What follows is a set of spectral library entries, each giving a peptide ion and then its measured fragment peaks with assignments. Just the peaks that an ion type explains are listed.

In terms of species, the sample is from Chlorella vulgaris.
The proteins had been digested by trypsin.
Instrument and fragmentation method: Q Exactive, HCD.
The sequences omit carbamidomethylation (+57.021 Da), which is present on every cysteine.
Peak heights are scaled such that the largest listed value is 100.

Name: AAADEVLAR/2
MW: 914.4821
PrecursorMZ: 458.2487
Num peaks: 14
102.055 28 E immonium
112.087 11 R-NH3 immonium
115.087 94 a2+
143.082 87 b2+
158.092 22 y1-NH3+
175.119 100 y1+
214.119 35 b3+
246.156 18 y2+
316.114 11 int ADE
344.145 11 int DEV
359.239 27 y3+
587.350 46 y5+
702.377 56 y6+
773.414 75 y7+
Reliability: 0.99

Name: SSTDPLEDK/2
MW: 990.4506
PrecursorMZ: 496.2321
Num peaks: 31
102.055 24 E immonium
129.102 14 y1-H2O+
130.086 12 y1-NH3+
147.076 49 a2+
147.113 13 y1+
157.061 8 b2-H2O+
161.092 4 int ST-CO
171.076 12 int ST-H2O
175.071 30 b2+
183.149 12 int PL-CO
189.087 10 int ST
199.071 10 int TD-H2O
211.144 11 int PL
213.087 3 int DP
217.082 9 int TD
244.128 3 y2-H2O+
258.108 11 b3-H2O+
262.139 23 y2+
301.163 17 y5++
326.170 3 int DPL
340.187 14 int PLE
373.173 15 y3-H2O+
391.183 14 y3+
400.194 6 y7-H2O++
455.212 20 int DPLE
504.265 11 y4+
583.309 6 y5-H2O+
601.318 100 y5+
716.346 17 y6+
817.393 20 y7+
904.425 4 y8+
Reliability: 0.99